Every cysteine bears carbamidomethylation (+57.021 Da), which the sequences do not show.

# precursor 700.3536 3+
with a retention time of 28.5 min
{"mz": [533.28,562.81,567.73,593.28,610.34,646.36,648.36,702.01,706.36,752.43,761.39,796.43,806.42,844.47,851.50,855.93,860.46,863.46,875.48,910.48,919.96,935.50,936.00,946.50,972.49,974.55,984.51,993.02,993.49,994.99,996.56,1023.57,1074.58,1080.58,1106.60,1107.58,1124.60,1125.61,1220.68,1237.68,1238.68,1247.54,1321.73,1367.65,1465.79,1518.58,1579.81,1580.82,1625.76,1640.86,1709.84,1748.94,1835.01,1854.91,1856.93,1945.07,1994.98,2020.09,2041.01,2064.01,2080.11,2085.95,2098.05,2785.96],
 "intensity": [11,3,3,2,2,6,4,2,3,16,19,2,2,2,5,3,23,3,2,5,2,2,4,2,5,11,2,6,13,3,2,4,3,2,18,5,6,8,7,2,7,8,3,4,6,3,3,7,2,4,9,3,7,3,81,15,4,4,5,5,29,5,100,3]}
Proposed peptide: LEFEDGSVLKQFLSETEK
Reliability: probable, 90%
Lower-ranked matches: none in contention
Calculated mass: 2098.0470 Da | Error: -3.8 ppm | Intensity explained: 23% | Bonds covered: 8 of 17 | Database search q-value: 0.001 | Protein: Ubiquitin carboxyl-terminal hydrolase isozyme L1 (Uchl1, Q9R0P9) | Location: 106-123 | Organism: Mus musculus | Measured neutral mass: 2098.039 Da | Residues the ladder does not order: G6-S7, V8-F12, S14-K18
Annotated peaks: 593.28 y5+, 706.36 y6+, 919.96 y16-H2O++, 993.49 y17++, 1321.73 y11+, 1465.79 y13+, 1580.82 y14+, 1709.84 y15+, 1856.93 y16+
Further peaks fit a co-eluting peptide: VYSPHVLNLTLVDLPGMTK, 3+, precursor 699.72. Ions: 533.28 y5+, 646.36 y6+, 761.39 y7+, 860.46 y8+, 910.48 b8+, 1023.57 b9+, 1074.58 y10+, 1124.60 b10+, 1835.01 y17+

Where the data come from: The analysed material came from Mus musculus. enzyme=trypsin. The instrument in this experiment was timsTOF Pro.